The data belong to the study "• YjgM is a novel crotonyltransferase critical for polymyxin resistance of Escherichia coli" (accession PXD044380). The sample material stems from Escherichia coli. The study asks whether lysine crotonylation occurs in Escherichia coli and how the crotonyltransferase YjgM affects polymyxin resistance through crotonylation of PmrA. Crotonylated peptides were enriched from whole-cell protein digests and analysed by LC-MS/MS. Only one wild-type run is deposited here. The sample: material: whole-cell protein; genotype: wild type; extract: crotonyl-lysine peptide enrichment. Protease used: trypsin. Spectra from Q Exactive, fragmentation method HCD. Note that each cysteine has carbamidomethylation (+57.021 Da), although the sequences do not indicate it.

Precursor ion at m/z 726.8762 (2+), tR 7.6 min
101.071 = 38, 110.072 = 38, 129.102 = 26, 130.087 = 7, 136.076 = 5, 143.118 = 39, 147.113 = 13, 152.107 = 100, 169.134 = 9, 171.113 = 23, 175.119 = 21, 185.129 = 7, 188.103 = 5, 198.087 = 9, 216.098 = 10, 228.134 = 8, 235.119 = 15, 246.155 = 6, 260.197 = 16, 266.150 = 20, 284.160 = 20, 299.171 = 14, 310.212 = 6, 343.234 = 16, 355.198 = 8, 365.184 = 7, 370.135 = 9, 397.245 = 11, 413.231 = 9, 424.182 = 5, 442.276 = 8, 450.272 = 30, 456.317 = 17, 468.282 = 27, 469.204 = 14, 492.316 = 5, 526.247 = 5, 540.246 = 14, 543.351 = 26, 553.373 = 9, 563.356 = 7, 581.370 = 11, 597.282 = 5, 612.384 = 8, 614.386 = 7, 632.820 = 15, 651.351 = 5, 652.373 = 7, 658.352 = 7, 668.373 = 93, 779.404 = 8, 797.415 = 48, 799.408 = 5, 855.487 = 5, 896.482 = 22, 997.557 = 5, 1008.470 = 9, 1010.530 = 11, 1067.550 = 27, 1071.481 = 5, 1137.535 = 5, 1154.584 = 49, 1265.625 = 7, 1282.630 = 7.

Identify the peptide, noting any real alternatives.
AVQSGNVEPEK(cr)AR (0.99)

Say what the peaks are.
101.071 [immonium Q]; 143.118 [a(2)]; 171.113 [b(2)]; 175.119 [y(1)]; 188.103 [QS-CO internal]; 198.087 [QS-H2O internal]; 216.098 [QS internal]; 228.134 [VQ internal]; 246.155 [y(2)]; 299.171 [b(3)]; 442.276 [y(3)]; 540.246 [b(6)-NH3]; 632.820 [y(11)-H2O 2+]; 651.351 [y(5)-NH3]; 668.373 [y(5)]; 779.404 [y(6)-H2O]; 797.415 [y(6)]; 896.482 [y(7)]; 1010.530 [y(8)]; 1067.550 [y(9)]; 1154.584 [y(10)]; 1265.625 [y(11)-NH3]; 1282.630 [y(11)]

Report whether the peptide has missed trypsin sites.
Zero missed sites.

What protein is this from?
Fe(3+) dicitrate transport protein FecA (fecA, P13036), residues 559 to 571.